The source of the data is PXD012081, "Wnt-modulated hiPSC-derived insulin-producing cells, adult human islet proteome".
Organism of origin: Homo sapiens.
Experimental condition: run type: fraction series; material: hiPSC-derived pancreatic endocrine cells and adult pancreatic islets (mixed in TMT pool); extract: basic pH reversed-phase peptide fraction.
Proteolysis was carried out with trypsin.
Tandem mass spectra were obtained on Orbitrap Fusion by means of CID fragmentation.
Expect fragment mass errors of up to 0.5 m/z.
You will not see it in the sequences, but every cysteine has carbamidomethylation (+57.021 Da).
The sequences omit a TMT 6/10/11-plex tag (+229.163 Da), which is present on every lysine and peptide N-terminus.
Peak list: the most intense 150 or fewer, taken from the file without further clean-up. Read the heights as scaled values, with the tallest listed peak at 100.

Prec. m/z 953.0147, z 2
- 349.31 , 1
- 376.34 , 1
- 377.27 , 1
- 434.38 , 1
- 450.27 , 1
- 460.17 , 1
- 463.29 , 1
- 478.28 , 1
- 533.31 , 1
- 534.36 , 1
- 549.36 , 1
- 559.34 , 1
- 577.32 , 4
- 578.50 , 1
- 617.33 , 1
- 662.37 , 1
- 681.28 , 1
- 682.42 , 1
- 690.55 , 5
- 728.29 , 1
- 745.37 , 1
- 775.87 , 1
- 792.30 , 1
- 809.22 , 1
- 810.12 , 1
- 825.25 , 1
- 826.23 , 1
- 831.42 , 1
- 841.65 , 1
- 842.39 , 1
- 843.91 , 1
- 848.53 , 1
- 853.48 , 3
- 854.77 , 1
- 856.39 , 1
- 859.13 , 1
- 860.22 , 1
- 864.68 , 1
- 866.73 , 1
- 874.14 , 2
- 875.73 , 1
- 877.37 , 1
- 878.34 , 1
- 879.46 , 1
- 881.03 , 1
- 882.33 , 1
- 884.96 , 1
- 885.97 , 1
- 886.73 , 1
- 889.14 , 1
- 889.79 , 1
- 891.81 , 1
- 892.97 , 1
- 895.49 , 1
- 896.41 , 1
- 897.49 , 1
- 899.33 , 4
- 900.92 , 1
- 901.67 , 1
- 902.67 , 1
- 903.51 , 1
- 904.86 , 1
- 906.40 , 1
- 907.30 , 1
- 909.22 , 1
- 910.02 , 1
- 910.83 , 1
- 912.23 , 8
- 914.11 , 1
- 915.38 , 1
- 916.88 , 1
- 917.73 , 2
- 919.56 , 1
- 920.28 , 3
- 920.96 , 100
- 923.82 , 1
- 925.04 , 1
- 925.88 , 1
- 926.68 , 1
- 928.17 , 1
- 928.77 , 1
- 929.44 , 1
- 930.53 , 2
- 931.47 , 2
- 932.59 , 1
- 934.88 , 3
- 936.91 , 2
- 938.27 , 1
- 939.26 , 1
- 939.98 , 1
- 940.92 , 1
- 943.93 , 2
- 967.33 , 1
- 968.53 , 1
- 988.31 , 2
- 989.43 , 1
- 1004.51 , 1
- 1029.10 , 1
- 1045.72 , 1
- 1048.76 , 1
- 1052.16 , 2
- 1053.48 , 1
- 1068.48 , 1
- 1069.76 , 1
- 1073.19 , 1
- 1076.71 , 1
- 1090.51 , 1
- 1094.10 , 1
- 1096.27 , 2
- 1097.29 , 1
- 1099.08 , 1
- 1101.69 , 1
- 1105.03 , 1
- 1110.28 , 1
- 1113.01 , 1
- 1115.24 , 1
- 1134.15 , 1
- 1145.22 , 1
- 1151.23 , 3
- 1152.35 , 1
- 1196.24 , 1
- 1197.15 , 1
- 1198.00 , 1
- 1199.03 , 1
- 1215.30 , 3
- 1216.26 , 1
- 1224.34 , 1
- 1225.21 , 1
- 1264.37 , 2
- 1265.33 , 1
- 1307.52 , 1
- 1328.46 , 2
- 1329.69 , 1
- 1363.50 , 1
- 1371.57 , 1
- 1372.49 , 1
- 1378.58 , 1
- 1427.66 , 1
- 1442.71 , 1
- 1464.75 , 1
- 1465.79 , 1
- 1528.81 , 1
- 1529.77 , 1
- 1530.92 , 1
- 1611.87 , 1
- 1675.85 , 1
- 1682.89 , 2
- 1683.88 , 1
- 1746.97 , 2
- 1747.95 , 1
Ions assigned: 1215.30 [y8], 1328.46 [y9], 577.32 [b3], 690.55 [b4], 853.48 [b5], 1096.27 [b7], 920.28 [y6-18], 578.50 [b3 isotope], 1097.29 [b7 isotope], 1216.26 [y8 isotope]
Rank 1: FTVIYNEQM[Oxidation]ASK [0.99]
Modifications: oxidation on M9
Molecular formula: C80[13C]8H139N17[15N]2O25S
Calculated mass: 1904.0119 Da
Share of listed intensity explained: 11%
Protein: Thiol S-methyltransferase TMT1A (TMT1A, Q9H8H3)
Location: 43-54
Protein's organism: Homo sapiens
Neutral mass: 1904.015 Da
Order not fixed by the main ion series: F1-V3, N6-E7, Q8-K12